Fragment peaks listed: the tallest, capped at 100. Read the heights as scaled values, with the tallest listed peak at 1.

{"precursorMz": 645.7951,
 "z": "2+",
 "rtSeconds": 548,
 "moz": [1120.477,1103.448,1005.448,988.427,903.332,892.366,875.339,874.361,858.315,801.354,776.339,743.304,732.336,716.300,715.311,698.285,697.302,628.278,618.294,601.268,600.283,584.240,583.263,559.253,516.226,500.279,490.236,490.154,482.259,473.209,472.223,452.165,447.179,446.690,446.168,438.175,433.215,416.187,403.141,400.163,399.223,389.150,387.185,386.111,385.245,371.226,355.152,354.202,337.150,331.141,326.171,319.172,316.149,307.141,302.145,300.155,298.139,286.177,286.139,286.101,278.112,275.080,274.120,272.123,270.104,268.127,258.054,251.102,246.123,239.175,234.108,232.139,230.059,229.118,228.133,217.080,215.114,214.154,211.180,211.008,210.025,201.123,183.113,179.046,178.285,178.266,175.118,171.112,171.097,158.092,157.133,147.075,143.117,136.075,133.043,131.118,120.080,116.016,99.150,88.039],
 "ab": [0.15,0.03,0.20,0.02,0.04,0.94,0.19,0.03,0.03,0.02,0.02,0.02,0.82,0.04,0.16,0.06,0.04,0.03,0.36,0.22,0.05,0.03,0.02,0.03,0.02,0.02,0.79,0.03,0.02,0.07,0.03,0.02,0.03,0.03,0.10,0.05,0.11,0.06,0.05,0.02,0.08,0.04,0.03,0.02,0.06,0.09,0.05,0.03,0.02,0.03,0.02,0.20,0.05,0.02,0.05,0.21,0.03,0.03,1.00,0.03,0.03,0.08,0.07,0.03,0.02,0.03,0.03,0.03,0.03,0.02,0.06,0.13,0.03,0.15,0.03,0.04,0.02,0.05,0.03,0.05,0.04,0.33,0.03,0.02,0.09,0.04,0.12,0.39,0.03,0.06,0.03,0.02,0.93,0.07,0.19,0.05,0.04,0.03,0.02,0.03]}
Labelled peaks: [(175.118, "y(1)"), (232.139, "y(2)"), (319.172, "y(3)"), (433.215, "y(4)"), (490.236, "y(5)"), (618.294, "y(6)"), (732.336, "y(7)"), (892.366, "y(8)"), (446.690, "y(8)²⁺"), (1005.448, "y(9)"), (1120.477, "y(10)"), (171.112, "b(2)"), (286.139, "b(3)"), (399.223, "b(4)"), (559.253, "b(5)"), (801.354, "b(7)"), (158.092, "y(1)-NH3"), (215.114, "y(2)-NH3"), (302.145, "y(3)-NH3"), (416.187, "y(4)-NH3"), (472.223, "y(5)-H2O"), (473.209, "y(5)-NH3"), (600.283, "y(6)-H2O"), (601.268, "y(6)-NH3"), (715.311, "y(7)-NH3"), (874.361, "y(8)-H2O"), (875.339, "y(8)-NH3"), (438.175, "y(8)-NH3²⁺"), (988.427, "y(9)-NH3"), (1103.448, "y(10)-NH3"), (268.127, "b(3)-H2O"), (143.117, "a(2)"), (371.226, "a(4)"), (201.123, "int. LD-CO"), (229.118, "int. LD"), (274.120, "int. LC(+57.02)"), (275.080, "int. C(+57.02)N"), (389.150, "int. DLC(+57.02)"), (403.141, "int. C(+57.02)NQ"), (516.226, "int. LC(+57.02)NQ"), (88.039, "immonium D"), (133.043, "immonium C(cam)")]
Shortlist: {"GLDLC(+57.02)NQGNSGR": "99%"}
Molecular formula: C49H83N19O20S; Calculated mass: 1289.5782 Da; Bond coverage: 10 of 11; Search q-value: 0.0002; Measured neutral mass: 1289.576 Da; Termini: one end was not made by the enzyme; Residues whose order the peaks leave open: G1-L2

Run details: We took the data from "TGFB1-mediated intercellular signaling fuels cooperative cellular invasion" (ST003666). Sample species: Homo sapiens. The enzyme used for digestion was trypsin. Setup: Thermo Orbitrap Fusion Lumos Tribrid, HCD.